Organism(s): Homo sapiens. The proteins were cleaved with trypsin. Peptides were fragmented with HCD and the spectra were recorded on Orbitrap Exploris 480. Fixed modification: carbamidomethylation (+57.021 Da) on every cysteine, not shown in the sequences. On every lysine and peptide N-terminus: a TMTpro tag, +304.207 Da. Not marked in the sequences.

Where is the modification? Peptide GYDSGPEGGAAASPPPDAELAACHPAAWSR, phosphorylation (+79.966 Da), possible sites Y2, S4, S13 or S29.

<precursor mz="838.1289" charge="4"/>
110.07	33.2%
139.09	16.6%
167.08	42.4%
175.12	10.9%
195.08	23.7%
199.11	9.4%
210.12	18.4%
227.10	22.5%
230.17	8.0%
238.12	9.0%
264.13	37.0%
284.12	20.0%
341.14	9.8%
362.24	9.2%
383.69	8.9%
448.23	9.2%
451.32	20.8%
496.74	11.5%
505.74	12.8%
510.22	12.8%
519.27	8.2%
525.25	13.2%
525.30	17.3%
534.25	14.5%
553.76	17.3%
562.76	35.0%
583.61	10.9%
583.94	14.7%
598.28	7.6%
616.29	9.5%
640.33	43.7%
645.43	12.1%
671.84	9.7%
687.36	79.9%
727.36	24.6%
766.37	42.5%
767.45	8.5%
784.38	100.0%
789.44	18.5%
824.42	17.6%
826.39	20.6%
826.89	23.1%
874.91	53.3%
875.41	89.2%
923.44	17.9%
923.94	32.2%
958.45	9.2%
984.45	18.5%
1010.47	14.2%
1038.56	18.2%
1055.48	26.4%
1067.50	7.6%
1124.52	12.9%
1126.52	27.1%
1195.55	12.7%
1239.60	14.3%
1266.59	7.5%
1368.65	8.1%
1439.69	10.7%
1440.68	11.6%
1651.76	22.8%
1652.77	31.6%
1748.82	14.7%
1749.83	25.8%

Take b4 at 727.36, b5 at 784.38 and b7 at 1010.47: this evidence fits S13 and not S4. The site that agrees with b3 at 640.33, b4 at 727.36 and b5 at 784.38 is S13 and not Y2. Fits S13, not S29: y6 at 687.36, y16^2 at 874.91 and y10 at 1126.52. GYDSGPEGGAAAS[Phospho]PPPDAELAACHPAAWSR, modified at S13.

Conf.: confident, 99%
Labelled peaks: [(110.07, "imm. H"), (175.12, "y1"), (199.11, "int PE-CO"), (227.10, "int PE"), (284.12, "int GPE"), (341.14, "int GPEG"), (362.24, "b1"), (448.23, "y3"), (510.22, "int PPDAE"), (519.27, "y4"), (525.30, "b2"), (583.61, "y16^3"), (583.94, "y16^3 iso1"), (640.33, "b3"), (687.36, "y6"), (727.36, "b4"), (766.37, "b5-H2O"), (784.38, "b5"), (824.42, "y7"), (826.39, "y15^2"), (826.89, "y15^2 iso1"), (874.91, "y16^2"), (875.41, "y16^2 iso1"), (923.44, "y17^2"), (923.94, "y17^2 iso1"), (984.45, "y8"), (1010.47, "b7"), (1055.48, "y9"), (1067.50, "b8"), (1124.52, "b9"), (1126.52, "y10"), (1195.55, "b10"), (1239.60, "y11"), (1266.59, "b11"), (1368.65, "y12"), (1439.69, "y13"), (1440.68, "y13 iso1"), (1651.76, "y15"), (1652.77, "y15 iso1"), (1748.82, "y16"), (1749.83, "y16 iso1")]